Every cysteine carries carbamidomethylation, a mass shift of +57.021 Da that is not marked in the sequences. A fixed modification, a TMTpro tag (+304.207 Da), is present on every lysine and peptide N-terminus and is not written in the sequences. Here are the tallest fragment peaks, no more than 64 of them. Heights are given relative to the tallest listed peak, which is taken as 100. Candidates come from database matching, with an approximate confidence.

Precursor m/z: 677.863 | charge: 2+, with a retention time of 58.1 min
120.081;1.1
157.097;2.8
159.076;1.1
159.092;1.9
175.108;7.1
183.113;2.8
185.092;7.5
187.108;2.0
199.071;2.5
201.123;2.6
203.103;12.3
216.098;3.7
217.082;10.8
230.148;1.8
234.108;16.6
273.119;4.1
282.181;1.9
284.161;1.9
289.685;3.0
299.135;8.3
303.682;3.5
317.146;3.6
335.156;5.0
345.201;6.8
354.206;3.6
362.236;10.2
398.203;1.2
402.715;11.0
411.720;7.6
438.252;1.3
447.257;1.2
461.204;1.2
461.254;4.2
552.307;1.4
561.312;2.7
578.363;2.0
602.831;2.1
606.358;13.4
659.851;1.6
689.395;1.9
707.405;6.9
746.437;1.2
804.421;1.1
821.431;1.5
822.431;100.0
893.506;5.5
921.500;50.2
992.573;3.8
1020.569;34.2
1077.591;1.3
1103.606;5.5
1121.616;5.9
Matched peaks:
mz,ion
234.108,y2 +TN
335.156,y3 +T
362.236,b1 +G
606.358,b3 +PF
707.405,b4 +T
822.431,b5 +D
921.500,b6 +V
1020.569,b7 +V
1121.616,b8 +T
216.098,y2-H2O
217.082,y2-NH3
317.146,y3-H2O
689.395,b4-H2O
804.421,b5-H2O
1103.606,b8-H2O
578.363,a3
893.506,a6
992.573,a7
175.108,TT-CO internal
183.113,VT-H2O internal
185.092,TT-H2O internal
201.123,VT internal
203.103,TT internal
461.204,PFTD internal
120.081,imm. F
Candidate sequences:
  GPFTDVVTTN 99%
Intensity explained: 79%; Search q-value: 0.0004; Specificity: one end was not made by the enzyme; Order not shown by the fragments: P2-F3, T9-N10

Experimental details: Species sampled: Mus musculus. Recorded for this sample: extract: streptavidin-enriched biotinylated proteins; fraction: fraction 5. Digestion enzyme: trypsin. MS/MS fragmentation: HCD.